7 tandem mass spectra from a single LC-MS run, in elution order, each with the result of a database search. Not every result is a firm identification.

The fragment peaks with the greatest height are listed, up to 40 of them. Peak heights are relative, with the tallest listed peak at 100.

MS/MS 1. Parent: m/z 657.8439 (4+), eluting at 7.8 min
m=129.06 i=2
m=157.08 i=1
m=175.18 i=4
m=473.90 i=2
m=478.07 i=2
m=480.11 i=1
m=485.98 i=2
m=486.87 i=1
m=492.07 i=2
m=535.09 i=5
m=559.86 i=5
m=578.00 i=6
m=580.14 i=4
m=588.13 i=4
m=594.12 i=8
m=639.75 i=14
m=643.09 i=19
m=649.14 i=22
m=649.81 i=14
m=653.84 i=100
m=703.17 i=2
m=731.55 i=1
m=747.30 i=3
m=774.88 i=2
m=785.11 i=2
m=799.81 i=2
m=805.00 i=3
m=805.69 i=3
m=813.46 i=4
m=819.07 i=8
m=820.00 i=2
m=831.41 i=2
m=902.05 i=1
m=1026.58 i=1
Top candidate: none found
Measured neutral mass: 2627.346 Da

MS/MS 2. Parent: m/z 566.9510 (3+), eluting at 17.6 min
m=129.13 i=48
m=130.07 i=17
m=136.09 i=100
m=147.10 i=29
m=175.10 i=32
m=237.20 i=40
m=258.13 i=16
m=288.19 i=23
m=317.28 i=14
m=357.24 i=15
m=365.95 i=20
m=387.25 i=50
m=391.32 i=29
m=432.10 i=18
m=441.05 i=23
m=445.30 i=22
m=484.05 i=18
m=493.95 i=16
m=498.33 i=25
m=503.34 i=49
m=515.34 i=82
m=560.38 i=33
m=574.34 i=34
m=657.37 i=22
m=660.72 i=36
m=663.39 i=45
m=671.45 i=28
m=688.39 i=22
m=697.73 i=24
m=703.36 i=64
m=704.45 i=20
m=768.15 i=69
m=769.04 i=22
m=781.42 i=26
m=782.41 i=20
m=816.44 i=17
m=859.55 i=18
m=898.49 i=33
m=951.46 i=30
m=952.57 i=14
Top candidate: no confident match
Measured neutral mass: 1697.831 Da

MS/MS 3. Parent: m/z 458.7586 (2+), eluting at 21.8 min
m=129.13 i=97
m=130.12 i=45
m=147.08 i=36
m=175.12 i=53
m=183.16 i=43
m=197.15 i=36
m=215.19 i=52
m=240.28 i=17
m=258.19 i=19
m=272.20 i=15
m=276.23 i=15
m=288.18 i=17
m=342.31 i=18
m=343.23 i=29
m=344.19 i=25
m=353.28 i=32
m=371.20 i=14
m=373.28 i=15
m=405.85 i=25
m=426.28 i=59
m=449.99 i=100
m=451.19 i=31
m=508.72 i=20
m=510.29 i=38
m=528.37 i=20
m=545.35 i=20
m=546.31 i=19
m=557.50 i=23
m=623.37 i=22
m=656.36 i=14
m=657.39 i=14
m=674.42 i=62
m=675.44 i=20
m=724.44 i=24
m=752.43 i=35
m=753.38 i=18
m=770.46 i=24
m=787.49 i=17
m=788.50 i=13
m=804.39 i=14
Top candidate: ELQTQGIK (prob. 90%)
Modified residues: none | Monoisotopic mass: 915.5025 Da | Intensity explained: 47% | Cleavages seen: 5 of 7 | Protein match: Aminopeptidase NAALADL1 (NAALADL1, Q9UQQ1) | Measured neutral mass: 915.503 Da | Residues the ladder does not order: T4-G6
Fragment assignments: 129.13: y1-H2O | 147.08: y1 | 215.19: a2 | 343.23: a3 | 353.28: b3-H2O | 371.20: b3 | 449.99: prec-H2O++ | 528.37: y5-H2O | 656.36: y6-H2O | 657.39: b6 | 674.42: y6 | 675.44: y6 13C | 752.43: b7-H2O | 770.46: b7 | 787.49: y7

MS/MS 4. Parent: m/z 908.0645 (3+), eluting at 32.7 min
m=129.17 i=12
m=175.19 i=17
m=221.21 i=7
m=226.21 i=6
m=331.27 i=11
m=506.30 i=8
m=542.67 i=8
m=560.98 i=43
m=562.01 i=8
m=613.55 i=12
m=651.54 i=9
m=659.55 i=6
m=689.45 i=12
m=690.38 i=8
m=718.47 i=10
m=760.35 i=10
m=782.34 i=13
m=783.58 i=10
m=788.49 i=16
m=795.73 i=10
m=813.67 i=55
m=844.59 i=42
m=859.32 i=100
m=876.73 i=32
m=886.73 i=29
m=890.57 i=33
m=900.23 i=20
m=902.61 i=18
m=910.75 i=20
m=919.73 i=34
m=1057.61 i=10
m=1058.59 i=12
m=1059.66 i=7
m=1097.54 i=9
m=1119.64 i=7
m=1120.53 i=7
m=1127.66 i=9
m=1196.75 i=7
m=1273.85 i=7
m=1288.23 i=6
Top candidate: FTGSFDDDPDPHRDPYGEEVDRR (prob. 90%)
Modified residues: none | Monoisotopic mass: 2721.1692 Da | Intensity explained: 47% | Cleavages seen: 6 of 22 | Protein match: Protein transport protein Sec16A (SEC16A, O15027) | Measured neutral mass: 2721.172 Da | Residues the ladder does not order: T2-D8, P9-D10, P11-D14, P15-D21
Fragment assignments: 175.19: y1 | 221.21: a2 | 331.27: y2 | 542.67: y13+++ | 560.98: y9++ | 613.55: y15+++ | 813.67: y13++ | 859.32: y22+++ | 910.75: y15-H2O++ | 919.73: y15++ | 1097.54: b10 | 1196.75: b21++ | 1288.23: y22++

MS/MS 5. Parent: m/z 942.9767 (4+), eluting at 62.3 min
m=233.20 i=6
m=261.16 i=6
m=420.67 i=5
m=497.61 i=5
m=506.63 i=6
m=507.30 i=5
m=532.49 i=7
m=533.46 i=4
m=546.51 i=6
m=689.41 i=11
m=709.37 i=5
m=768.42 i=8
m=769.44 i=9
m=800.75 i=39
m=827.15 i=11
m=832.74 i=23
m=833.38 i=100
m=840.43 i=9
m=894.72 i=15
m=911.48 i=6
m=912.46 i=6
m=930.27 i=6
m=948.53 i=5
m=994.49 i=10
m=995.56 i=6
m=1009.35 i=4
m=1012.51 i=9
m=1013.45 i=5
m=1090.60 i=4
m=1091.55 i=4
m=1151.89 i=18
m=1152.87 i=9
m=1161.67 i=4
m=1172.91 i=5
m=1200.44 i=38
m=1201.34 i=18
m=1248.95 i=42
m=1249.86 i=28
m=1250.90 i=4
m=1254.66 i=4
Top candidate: none found
Measured neutral mass: 3767.878 Da

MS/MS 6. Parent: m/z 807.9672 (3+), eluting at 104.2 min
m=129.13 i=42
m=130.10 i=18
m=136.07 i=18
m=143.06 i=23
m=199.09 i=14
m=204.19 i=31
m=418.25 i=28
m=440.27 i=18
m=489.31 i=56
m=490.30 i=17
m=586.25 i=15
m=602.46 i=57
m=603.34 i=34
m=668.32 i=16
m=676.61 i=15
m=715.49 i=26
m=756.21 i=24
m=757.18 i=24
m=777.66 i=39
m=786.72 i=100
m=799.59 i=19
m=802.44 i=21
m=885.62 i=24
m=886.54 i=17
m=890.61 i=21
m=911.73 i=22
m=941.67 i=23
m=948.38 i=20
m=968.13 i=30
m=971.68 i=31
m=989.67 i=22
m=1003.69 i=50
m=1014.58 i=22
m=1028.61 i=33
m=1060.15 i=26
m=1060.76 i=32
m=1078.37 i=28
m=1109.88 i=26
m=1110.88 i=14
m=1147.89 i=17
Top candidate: no reliable match
Measured neutral mass: 2420.880 Da

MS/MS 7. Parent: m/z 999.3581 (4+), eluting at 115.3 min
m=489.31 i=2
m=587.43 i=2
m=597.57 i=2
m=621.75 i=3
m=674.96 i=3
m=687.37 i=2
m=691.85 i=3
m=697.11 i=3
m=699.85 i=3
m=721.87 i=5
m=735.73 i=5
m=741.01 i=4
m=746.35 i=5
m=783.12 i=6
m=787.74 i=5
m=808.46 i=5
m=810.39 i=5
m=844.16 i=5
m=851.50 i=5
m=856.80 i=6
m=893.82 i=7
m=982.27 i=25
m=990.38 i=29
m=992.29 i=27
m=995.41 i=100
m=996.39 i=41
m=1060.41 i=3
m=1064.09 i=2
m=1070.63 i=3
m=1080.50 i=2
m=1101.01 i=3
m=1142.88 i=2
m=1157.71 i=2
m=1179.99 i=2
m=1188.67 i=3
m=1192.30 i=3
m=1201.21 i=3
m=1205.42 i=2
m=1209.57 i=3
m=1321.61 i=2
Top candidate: unidentified
Measured neutral mass: 3993.403 Da

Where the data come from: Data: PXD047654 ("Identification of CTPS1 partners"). Organism of origin: Homo sapiens. Conditions of this sample: strain: HEK293T; material: cells; extract: GFP-Trap immunoprecipitate, on-bead tryptic digest. Proteolysis: trypsin. Acquisition: HCD on Orbitrap Fusion. Fragment tolerance: 0.5 m/z.